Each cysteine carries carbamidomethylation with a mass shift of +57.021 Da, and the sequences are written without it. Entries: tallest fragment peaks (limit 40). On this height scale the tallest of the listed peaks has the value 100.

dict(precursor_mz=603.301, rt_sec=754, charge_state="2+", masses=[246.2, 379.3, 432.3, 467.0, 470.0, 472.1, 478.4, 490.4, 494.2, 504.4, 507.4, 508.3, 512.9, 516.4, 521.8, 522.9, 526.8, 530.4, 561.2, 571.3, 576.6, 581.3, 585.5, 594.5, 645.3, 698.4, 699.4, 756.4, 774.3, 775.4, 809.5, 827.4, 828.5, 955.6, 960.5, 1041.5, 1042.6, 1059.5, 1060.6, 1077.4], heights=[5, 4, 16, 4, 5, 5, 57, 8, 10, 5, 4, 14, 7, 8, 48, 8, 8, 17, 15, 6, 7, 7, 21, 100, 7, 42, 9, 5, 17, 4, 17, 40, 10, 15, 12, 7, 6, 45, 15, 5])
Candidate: YSKEHEWVK
Posterior probability: 0.99
Elemental formula: C56H80N14O16
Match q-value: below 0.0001
Precursor neutral mass: 1204.587 Da
Stretches of unproven order: none
Fragment matches: 246.2: y2, 379.3: b3, 432.3: y3, 478.4: y7^2+, 490.4: b4-H2O, 508.3: b4, 512.9: y8-H2O^2+, 521.8: y8^2+, 530.4: b8^2+, 561.2: y4, 594.5: parent-H2O^2+, 645.3: b5, 698.4: y5, 699.4: y5 13C, 756.4: b6-H2O, 774.3: b6, 775.4: b6 13C, 809.5: y6-H2O, 827.4: y6, 828.5: y6 13C, 955.6: y7, 960.5: b7, 1041.5: b8-H2O, 1059.5: b8, 1060.6: b8 13C

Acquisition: Sample organism: Staphylococcus aureus subsp. aureus str. Newman. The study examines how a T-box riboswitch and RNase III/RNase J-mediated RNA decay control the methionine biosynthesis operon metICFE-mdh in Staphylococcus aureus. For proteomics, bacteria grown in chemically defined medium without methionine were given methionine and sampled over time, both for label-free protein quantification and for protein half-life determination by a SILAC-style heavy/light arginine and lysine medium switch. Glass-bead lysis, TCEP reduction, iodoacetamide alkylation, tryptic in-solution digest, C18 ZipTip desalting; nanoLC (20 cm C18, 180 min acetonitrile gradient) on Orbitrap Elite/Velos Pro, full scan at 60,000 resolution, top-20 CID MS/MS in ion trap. For digestion, trypsin was used. Fragmented by CID. Expect fragment mass errors of up to 0.5 m/z.